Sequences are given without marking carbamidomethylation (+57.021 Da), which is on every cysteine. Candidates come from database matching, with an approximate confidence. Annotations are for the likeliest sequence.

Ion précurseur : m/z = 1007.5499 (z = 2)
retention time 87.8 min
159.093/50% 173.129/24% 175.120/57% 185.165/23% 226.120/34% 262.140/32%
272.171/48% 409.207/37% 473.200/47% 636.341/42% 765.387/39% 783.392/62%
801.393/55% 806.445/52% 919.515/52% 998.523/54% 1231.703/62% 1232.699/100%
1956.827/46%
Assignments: 262.140 is y2 | 409.207 is y3 | 636.341 is y5 | 806.445 is y7 | 919.515 is y8 | 1231.703 is y11 | 783.392 is b7 | 765.387 is b7-H2O | 998.523 is parent-H2O++
Proposed sequence: (-17.03)-QSELDKVAQILGINIFDK
Conf.: probable, 90%
Competing matches: none close
Molecular formula: C91H148N22O29; Calculated mass: 2013.0783 Da; Precursor error: +3.5 ppm; Intensity explained: 47%; Source protein: Zinc finger protein 318 (ZNF318, Q5VUA4); Protein positions: 970-987; Protein's organism: Homo sapiens; Order not fixed by the main ion series: Q1-V7, A8-I10, G12-I13, N14-I15, D17-K18

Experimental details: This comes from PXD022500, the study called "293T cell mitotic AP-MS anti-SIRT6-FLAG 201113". Source species: Homo sapiens. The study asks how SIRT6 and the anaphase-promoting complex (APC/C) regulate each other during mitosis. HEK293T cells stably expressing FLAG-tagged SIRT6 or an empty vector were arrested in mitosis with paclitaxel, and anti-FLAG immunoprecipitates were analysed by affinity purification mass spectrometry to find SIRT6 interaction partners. Recorded for this sample: strain: HEK293T; material: cells; treatment: paclitaxel (mitotic arrest); time: mitosis; medium: DMEM with 10% fetal bovine serum; extract: anti-FLAG immunoprecipitation, in-gel digest. Digest: trypsin. Data were collected with HCD fragmentation on Q Exactive HF.